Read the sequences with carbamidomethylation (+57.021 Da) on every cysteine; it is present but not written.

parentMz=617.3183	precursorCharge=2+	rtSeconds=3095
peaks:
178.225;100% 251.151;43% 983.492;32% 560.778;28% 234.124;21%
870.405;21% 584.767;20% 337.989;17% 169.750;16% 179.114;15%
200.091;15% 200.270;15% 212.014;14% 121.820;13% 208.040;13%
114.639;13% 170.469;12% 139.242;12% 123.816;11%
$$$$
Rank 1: LHLMDIYNSK (confidence 0.90)
Formula: C55H88N14O16S | Calculated monoisotopic mass: 1232.6223 Da | Matched intensity: 29% | Precursor neutral mass: 1232.622 Da | Order not fixed by the main ion series: M4-K10
Fragment matches:
251.151 → b2
560.778 → y9^2
870.405 → y7
983.492 → y8

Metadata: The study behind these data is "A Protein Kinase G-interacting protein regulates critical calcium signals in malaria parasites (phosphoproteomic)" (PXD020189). The sample material stems from Plasmodium berghei ANKA. Recorded for this sample: strain: ANKA. The proteins underwent trypsin digestion. Tandem mass spectra were obtained on Orbitrap Fusion Lumos.